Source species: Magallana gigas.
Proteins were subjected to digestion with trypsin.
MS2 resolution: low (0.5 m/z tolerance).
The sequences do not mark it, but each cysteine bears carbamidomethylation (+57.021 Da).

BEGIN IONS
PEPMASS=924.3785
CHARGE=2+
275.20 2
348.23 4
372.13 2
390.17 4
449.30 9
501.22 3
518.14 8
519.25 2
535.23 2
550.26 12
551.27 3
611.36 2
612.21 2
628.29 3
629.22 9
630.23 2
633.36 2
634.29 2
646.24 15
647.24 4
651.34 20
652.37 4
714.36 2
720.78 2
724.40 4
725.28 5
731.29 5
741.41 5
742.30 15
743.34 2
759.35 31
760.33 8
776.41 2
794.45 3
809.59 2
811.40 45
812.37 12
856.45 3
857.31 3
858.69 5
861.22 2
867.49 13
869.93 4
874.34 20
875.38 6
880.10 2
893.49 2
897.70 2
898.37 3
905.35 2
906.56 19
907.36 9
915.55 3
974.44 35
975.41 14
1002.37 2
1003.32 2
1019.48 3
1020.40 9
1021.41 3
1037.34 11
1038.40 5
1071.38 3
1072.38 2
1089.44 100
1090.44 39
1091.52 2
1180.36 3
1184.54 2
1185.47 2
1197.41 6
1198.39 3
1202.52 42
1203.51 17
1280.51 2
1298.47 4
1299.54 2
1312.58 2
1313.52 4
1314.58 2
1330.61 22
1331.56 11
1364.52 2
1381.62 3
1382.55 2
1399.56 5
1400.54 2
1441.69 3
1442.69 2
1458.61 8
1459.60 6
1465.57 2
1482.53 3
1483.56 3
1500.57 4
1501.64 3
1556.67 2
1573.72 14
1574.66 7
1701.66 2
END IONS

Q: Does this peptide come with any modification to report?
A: Modifications to report: none.

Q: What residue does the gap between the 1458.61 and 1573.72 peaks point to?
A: The interval measures 115.11 and matches aspartate (D), residue mass 115.03.

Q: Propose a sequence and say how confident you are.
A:
#1 NCDQQIDYCTTTSNK: confident

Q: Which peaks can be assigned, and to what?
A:
1089.44 → y9
811.40 → y7
1202.52 → y10
1090.44 → y9 isotope
974.44 → y8
759.35 → b6
1330.61 → y11
651.34 → y6
874.34 → b7
1203.51 → y10 isotope
742.30 → b6-NH3
646.24 → b5
975.41 → y8 isotope
1573.72 → y13
867.49 → y14²⁺
812.37 → y7 isotope
550.26 → y5
1037.34 → b8
1331.56 → y11 isotope
629.22 → b5-NH3
449.30 → y4
1020.40 → b8-NH3
1458.61 → y12
518.14 → b4
760.33 → b6 isotope
1574.66 → y13 isotope
1197.41 → b9
875.38 → b7 isotope
1459.60 → y12 isotope
741.41 → b6-H2O
1038.40 → b8 isotope
1399.56 → b11
731.29 → a6
348.23 → y3
1500.57 → b12
1298.47 → b10
390.17 → b3
1313.52 → y11-NH3
647.24 → b5 isotope
652.37 → y6 isotope
1180.36 → b9-NH3
1441.69 → y12-NH3
1021.41 → b8-NH3 isotope
856.45 → b7-H2O
915.55 → prec-H2O²⁺
628.29 → b5-H2O
1198.39 → b9 isotope
1019.48 → b8-H2O
1381.62 → b11-H2O
794.45 → y7-NH3
551.27 → y5 isotope
1483.56 → b12-NH3
1071.38 → y9-H2O
1501.64 → b12 isotope
1482.53 → b12-H2O
501.22 → b4-NH3
275.20 → b2
1185.47 → y10-NH3
1280.51 → b10-H2O
1314.58 → y11-NH3 isotope
1556.67 → y13-NH3
743.34 → b6-NH3 isotope
1184.54 → y10-H2O
633.36 → y6-H2O
519.25 → b4 isotope
1400.54 → b11 isotope
1442.69 → y12-NH3 isotope
372.13 → b3-H2O
1701.66 → b14
630.23 → b5-NH3 isotope
1299.54 → b10 isotope
1312.58 → y11-H2O

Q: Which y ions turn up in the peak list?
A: y3, y4, y5, y6, y7, y8, y9, y10, y11, y12, y13 and y14.